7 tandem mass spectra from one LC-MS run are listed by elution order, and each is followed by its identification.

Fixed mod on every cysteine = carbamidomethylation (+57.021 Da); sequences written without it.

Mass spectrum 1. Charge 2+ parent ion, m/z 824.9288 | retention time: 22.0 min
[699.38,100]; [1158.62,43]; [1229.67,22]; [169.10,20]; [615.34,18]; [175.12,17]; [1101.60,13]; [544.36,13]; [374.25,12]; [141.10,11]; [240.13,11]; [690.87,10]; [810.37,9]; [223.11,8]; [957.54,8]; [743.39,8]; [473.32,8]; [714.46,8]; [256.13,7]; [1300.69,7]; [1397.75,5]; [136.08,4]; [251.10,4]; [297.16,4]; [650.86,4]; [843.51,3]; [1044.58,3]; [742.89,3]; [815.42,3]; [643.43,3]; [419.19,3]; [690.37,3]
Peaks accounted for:
y1 175.12
y3 374.25
y4 473.32
y5 544.36
y6 643.43
y7 714.46
y8 843.51
y9 957.54
y10 1044.58
y11 1101.60
y12 1158.62
y13 1229.67
y13++ 615.34
y14 1300.69
y14++ 650.86
y15 1397.75
y15++ 699.38
y16++ 742.89
b2 251.10
b4 419.19
y15-H2O++ 690.37
y15-NH3++ 690.87
a2 223.11
precursor-H2O++ 815.42
int(PA-CO) 141.10
int(PA) 169.10
int(PAA) 240.13
int(SPA) 256.13
int(PAAG) 297.16
immonium Y 136.08
y16++ iso1 743.39
What it could be:
#1 YSPAAGGSNEAVAVAKR isolated at M+1 99%

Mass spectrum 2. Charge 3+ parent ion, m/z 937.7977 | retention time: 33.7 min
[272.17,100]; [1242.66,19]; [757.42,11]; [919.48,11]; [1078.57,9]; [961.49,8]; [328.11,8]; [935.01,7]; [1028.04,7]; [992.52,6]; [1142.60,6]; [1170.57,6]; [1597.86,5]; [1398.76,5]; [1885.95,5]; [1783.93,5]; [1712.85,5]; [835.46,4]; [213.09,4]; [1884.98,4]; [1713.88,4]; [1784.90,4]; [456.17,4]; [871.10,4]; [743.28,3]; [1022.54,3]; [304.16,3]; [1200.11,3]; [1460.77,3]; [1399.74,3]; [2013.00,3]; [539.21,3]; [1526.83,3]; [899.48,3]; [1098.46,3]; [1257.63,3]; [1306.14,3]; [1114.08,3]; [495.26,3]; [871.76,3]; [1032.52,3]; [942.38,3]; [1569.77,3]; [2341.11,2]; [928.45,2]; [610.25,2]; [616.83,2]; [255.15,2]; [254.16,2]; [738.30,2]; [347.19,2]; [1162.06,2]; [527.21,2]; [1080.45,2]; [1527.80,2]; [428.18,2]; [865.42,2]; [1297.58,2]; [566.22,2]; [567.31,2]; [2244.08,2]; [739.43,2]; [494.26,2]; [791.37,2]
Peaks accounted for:
y2 272.17
y11++ 616.83
y14++ 757.42
y16++ 835.46
y17++ 899.48
y18++ 935.01
y19++ 992.52
y20++ 1028.04
y21++ 1078.57
y22++ 1114.08
y23++ 1142.60
y24++ 1200.11
y25++ 1257.63
y26++ 1306.14
y26+++ 871.10
b6 527.21
b11 942.38
b15 1297.58
y2-H2O 254.16
y2-NH3 255.15
y13-H2O 1398.76
y13-NH3 1399.74
b7-H2O 566.22
b9-H2O 738.30
int(PD) 213.09
int(PDD) 328.11
int(PDDGA) 456.17
What it could be:
#1 AGAPDDGATADAQGVPLAPSVTAPHRDPR isolated at M+1 99%

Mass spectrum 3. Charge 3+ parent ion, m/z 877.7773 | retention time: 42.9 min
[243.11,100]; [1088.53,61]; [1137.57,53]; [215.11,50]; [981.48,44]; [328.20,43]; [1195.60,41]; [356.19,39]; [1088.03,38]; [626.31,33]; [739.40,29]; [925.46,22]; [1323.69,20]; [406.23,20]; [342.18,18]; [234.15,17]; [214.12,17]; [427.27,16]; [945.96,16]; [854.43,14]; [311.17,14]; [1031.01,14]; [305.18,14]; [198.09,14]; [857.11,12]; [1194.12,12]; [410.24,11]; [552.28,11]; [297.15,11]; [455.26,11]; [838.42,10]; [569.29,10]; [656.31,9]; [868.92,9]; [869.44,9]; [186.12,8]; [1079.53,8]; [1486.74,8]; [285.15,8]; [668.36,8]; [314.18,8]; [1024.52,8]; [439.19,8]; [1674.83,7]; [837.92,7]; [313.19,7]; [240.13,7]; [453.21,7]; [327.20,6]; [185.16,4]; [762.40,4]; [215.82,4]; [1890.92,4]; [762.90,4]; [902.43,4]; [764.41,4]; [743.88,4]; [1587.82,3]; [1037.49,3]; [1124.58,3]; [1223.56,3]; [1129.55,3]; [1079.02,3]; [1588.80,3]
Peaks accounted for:
y2 234.15
y3 305.18
y4 406.23
y5++ 285.15
y6 626.31
y8 854.43
y9 925.46
y10 1024.52
y12 1195.60
y13 1323.69
y14 1486.74
y14++ 743.88
y15 1587.82
y16 1674.83
y16++ 837.92
y17++ 902.43
y19++ 981.48
y21++ 1088.03
y22++ 1137.57
y23++ 1194.12
b4 243.11
b5 356.19
b6 455.26
b7 569.29
b8 668.36
b9 739.40
b20 1890.92
b20++ 945.96
b22++ 1031.01
y21-H2O++ 1079.02
y21-NH3++ 1079.53
b7-NH3 552.28
a4 215.11
a5 328.20
a6 427.27
int(KG) 186.12
int(VN) 214.12
int(VNV) 313.19
int(IVN) 327.20
int(GNVA) 342.18
y16++ iso1 838.42
y21++ iso1 1088.53
What it could be:
#1 GGGAIVNVASESTYKGNVADIGYTASK isolated at M+2 99%

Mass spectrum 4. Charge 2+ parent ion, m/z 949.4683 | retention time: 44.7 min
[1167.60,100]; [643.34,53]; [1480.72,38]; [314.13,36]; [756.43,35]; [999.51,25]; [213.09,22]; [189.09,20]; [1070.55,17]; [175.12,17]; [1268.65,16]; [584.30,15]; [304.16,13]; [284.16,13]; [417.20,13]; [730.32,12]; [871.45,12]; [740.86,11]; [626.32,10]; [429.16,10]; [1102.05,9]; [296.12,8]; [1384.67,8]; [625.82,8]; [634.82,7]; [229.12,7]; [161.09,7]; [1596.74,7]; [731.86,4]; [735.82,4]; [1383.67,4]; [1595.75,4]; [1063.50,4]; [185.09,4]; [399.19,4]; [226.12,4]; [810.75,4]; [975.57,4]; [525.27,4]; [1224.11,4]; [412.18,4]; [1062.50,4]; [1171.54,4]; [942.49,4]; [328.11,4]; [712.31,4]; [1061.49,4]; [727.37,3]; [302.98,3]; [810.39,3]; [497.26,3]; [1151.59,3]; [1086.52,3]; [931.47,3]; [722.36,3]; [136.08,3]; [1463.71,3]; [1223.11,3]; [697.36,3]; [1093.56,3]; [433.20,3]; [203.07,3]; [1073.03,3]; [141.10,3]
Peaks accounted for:
y1 175.12
y2 304.16
y3 433.20
y5 643.34
y6 756.43
y7 871.45
y8 942.49
y9 999.51
y10 1070.55
y11 1167.60
y11++ 584.30
y12 1268.65
y12++ 634.82
y13 1383.67
y14 1480.72
y14++ 740.86
y15 1595.75
b2 189.09
b4 417.20
b7 730.32
y5-NH3 626.32
y12-H2O++ 625.82
y14-NH3 1463.71
y14-H2O++ 731.86
b3-H2O 284.16
b4-H2O 399.19
b7-H2O 712.31
a2 161.09
int(DP-CO) 185.09
int(DP) 213.09
int(PAG) 226.12
int(ID) 229.12
int(PDT-H2O) 296.12
int(PDT) 314.13
int(DPD) 328.11
int(PAGAD) 412.18
int(DPDT) 429.16
int(PAGADI) 525.27
y13 iso1 1384.67
y15 iso1 1596.74
What it could be:
#1 STIDPDTPAGADIPIEER isolated at M+1 99%

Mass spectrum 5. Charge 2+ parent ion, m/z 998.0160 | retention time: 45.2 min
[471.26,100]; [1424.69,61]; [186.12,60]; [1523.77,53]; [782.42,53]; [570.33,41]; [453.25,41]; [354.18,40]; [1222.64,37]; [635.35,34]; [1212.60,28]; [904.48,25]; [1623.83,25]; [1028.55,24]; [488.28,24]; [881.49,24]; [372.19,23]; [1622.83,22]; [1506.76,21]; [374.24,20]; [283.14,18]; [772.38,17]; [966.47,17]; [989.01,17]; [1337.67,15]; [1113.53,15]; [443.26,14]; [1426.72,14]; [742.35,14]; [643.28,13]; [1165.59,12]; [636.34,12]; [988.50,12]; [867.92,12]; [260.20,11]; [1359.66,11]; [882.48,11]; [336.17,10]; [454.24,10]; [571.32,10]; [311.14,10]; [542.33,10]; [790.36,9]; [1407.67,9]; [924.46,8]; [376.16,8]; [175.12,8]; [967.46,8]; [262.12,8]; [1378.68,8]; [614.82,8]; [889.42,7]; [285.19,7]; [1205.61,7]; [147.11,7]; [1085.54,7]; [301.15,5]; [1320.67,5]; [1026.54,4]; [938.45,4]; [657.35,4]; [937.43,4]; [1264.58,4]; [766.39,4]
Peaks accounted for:
y1 147.11
y2 260.20
y3 374.24
y4 488.28
y5 635.35
y6 782.42
y7 881.49
y8 1028.55
y10 1222.64
y11 1337.67
y12 1424.69
y13 1523.77
y14 1622.83
y16++ 904.48
b4 372.19
b5 471.26
b6 570.33
b7 657.35
b8 772.38
b10 966.47
b11 1113.53
b12 1212.60
b13 1359.66
b14 1506.76
b16++ 867.92
b17++ 924.46
y10-NH3 1205.61
y12-NH3 1407.67
b4-H2O 354.18
b5-H2O 453.25
a5 443.26
a6 542.33
a11 1085.54
precursor-H2O++ 988.50
precursor-NH3++ 989.01
int(GK) 186.12
int(FN) 262.12
int(GKV) 285.19
int(DGK) 301.15
int(FNN) 376.16
y14 iso1 1623.83
What it could be:
#1 ADGKVVSDGHFVFFNNLK isolated at M+1 99%

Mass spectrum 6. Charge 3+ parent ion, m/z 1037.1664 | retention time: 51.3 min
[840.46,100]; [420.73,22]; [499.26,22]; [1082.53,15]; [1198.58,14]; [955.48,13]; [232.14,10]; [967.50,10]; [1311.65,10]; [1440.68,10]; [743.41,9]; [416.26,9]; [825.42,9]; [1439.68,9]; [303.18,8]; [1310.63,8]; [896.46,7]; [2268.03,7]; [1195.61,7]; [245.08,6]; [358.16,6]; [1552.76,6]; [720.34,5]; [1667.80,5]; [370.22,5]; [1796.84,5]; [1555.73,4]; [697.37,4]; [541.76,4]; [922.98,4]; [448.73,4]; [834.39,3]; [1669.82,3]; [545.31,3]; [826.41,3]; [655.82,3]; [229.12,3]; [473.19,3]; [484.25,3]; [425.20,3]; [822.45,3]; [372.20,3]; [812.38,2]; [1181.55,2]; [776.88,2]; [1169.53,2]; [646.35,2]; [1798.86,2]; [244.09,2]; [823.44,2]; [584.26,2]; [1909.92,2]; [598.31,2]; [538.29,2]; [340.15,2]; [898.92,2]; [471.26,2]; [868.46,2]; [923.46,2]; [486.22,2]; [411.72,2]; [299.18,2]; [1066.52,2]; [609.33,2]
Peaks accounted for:
y2 232.14
y3 303.18
y4 416.26
y5 545.31
y6 646.35
y7 743.41
y7++ 372.20
y8 840.46
y8++ 420.73
y9 955.48
y11 1198.58
y12 1311.65
y13 1440.68
y14 1555.73
b3 299.18
b4 370.22
b5 499.26
b7 697.37
b8 825.42
b9 896.46
b9++ 448.73
b10 967.50
b10++ 484.25
b11 1082.53
b11++ 541.76
b12 1195.61
b12++ 598.31
b13 1310.63
b13++ 655.82
b14 1439.68
b14++ 720.34
b15 1552.76
b15++ 776.88
b16 1667.80
b16++ 834.39
b17 1796.84
b17++ 898.92
b18 1909.92
b21 2268.03
y8-H2O 822.45
y8-NH3 823.44
y8-H2O++ 411.72
y10-H2O 1066.52
y11-NH3 1181.55
a9 868.46
int(DL) 229.12
int(NE) 244.09
int(DE) 245.08
int(LDE-H2O) 340.15
int(LDE) 358.16
int(PPTE) 425.20
int(DLDE) 473.19
int(ELNE) 486.22
int(PPTEL) 538.29
int(PPTELA) 609.33
What it could be:
#1 RAAAEPTQAADLDELDELNEDPPTELAGR isolated at M+2 99%

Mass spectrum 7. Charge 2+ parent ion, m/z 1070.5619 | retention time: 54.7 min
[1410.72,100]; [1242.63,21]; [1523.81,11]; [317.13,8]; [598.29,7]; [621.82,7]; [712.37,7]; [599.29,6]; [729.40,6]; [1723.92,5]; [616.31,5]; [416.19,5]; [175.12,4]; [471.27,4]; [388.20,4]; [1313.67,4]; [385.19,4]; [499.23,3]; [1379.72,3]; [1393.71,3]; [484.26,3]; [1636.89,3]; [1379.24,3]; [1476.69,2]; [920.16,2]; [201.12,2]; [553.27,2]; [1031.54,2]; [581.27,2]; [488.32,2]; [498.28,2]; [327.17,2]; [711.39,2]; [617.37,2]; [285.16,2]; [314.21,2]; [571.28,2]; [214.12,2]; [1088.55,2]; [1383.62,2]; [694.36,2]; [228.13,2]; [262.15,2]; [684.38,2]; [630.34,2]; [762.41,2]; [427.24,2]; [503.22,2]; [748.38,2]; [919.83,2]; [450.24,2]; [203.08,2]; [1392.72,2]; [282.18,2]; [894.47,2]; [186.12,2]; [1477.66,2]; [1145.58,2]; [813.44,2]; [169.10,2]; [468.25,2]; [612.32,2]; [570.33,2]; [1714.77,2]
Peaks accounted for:
y1 175.12
y2 262.15
y4 488.32
y5 617.37
y9 1031.54
y10 1088.55
y11 1145.58
y12 1242.63
y12++ 621.82
y13 1313.67
y14 1410.72
y15 1523.81
y15++ 762.41
y16 1636.89
y17 1723.92
b2 203.08
b3 317.13
b4 416.19
b5 503.22
b6 616.31
b7 729.40
b15 1393.71
y14-H2O 1392.72
b6-H2O 598.29
b6-NH3 599.29
b7-H2O 711.39
b7-NH3 712.37
a4 388.20
int(PA) 169.10
int(NV-CO) 186.12
int(SL) 201.12
int(NV) 214.12
int(LPA) 282.18
int(ANV) 285.16
int(SLL) 314.21
What it could be:
#1 MANVSLLPAPGGPSTEELISR isolated at M+1 99%

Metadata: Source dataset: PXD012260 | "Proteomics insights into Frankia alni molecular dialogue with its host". Sample organism: Frankia alni ACN14a. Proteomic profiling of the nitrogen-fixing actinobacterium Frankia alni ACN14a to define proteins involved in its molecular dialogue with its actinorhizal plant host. Sample details: strain: ACN14a. The protease used was trypsin. The instrument was Q Exactive.